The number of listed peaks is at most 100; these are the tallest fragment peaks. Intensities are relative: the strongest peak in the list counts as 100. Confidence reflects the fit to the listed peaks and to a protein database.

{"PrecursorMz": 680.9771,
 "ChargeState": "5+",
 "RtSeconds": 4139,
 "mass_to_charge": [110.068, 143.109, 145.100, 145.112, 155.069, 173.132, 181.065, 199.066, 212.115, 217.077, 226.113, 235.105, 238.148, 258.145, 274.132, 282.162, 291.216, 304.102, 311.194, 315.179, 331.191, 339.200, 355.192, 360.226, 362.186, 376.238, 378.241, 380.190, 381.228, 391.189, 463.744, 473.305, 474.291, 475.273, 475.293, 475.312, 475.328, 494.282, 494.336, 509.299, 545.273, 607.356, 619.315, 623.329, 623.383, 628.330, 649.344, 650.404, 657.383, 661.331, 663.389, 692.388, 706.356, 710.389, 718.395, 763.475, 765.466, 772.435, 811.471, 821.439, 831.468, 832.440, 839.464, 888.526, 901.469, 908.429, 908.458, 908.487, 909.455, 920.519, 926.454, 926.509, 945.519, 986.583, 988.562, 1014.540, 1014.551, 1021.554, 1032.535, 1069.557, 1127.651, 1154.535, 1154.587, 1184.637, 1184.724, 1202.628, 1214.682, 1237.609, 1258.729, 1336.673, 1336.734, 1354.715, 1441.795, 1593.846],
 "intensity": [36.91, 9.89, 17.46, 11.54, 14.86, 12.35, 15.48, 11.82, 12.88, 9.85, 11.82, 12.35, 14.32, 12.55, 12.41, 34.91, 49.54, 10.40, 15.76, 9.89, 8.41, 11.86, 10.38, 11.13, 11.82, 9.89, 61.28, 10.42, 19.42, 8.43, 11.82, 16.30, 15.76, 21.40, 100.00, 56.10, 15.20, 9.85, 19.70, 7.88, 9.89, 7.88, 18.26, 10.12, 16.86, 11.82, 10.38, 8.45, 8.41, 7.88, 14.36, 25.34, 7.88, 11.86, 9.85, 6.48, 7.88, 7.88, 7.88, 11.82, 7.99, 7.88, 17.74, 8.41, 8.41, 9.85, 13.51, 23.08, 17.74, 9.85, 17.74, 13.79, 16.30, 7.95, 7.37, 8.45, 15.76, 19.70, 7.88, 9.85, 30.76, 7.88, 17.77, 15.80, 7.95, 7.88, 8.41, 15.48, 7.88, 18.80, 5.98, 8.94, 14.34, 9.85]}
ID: [iTRAQ4plex]-HVLESESIDTVGTVGILELHPGAINSIPSK[iTRAQ4plex]
Estimated confidence: fairly confident
Mods: an iTRAQ 4-plex tag on the N-terminus and an iTRAQ 4-plex tag on K30
Explained peaks: 110.068 (H immonium), 258.145 (int. TVG), 291.216 (y1), 339.200 (int. PGAI), 378.241 (y2), 380.190 (int. ELH), 463.744 (b7 2+), 475.293 (y3), 619.315 (b10-H2O 2+), 628.330 (b10 2+), 692.388 (b5-H2O), 706.356 (b12 2+), 710.389 (b5), 772.435 (y6-NH3), 821.439 (b6-H2O), 908.458 (b7-H2O), 926.454 (b7), 986.583 (y18-H2O 2+), 1021.554 (b8-H2O), 1127.651 (y10), 1154.587 (b9), 1237.609 (b10-H2O), 1336.673 (b11-H2O), 1354.715 (b11), 1593.846 (b14-H2O)

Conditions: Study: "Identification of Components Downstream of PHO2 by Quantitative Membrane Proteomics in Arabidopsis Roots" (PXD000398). The material is from Arabidopsis thaliana. Recorded for this sample: material: root; fraction: SCX fraction 48. The peptides result from digestion with trypsin. These spectra were measured on TripleTOF 5600.